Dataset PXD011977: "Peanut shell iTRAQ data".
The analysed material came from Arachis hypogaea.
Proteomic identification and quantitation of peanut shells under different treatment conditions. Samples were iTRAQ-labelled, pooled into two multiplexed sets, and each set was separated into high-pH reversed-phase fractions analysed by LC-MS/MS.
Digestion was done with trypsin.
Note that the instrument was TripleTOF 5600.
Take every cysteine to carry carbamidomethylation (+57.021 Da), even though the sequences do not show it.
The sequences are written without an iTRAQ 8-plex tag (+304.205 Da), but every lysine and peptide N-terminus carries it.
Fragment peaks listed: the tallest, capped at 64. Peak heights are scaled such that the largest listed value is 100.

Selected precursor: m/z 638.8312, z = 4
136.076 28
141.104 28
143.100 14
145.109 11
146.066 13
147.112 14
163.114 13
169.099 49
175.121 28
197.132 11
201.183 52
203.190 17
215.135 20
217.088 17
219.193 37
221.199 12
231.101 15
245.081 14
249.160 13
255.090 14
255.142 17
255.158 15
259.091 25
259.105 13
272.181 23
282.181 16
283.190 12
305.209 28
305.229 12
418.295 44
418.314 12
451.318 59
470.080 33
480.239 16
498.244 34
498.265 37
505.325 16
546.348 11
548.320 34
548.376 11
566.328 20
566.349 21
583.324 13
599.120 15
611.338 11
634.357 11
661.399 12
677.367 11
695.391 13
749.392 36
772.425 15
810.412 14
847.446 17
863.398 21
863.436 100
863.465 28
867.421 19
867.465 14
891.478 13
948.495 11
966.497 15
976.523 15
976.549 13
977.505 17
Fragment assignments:
- int(IPA), 282.18
- cleaved tag, 305.21
- b1, 418.30
- y1, 451.32
- b2, 505.33
- y2, 566.35
- int(PALTDI), 611.34
- y3-H2O, 677.37
- y3, 695.39
- b4, 749.39
- y4, 810.41
- b5, 863.44
- y5, 867.42
- y6-H2O, 948.50
- y6, 966.50
- b6, 976.52
Best candidate: LSEDNIPALTDIVGDEDK - high, 99%
Formula: C96[13C]14H182N26[15N]2O40
Theoretical neutral mass: 2551.3479 Da
Mass error: -20.4 ppm
Explained intensity: 31%
From protein: Nucleolar protein 56 (Ahy_B01g054228, A0A445ATJ3)
Position in protein: 226-243
Species: Arachis hypogaea
Observed mass: 2551.296 Da